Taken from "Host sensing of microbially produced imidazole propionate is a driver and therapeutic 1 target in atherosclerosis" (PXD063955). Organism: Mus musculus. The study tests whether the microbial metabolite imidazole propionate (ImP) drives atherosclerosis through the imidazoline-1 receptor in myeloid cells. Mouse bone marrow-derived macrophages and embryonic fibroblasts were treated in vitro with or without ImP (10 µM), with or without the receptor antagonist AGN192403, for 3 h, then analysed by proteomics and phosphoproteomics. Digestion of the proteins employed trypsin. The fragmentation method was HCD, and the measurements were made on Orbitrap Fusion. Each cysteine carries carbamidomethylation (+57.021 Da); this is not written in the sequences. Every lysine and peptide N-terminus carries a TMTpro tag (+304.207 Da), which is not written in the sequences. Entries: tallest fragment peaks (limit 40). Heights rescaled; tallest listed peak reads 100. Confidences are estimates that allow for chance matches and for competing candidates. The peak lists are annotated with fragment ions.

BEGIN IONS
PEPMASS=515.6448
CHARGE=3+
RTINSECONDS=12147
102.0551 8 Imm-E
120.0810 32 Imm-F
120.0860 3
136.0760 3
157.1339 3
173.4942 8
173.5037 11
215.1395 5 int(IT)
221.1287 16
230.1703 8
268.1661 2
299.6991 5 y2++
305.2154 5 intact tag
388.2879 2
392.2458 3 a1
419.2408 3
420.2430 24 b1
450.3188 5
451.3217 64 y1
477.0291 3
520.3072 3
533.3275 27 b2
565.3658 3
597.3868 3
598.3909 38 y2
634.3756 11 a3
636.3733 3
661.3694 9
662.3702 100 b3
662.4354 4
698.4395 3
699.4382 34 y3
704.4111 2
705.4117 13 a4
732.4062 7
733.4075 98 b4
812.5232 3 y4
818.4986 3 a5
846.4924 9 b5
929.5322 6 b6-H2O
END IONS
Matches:
  DLEAITFK	confident
Molecular formula: C59[13C]14H119N11[15N]4O20
Calculated mass: 1543.9107 Da
Intensity explained: 83%
Protein's organism: Mus musculus
Neutral mass: 1543.913 Da
Order taken from the database: none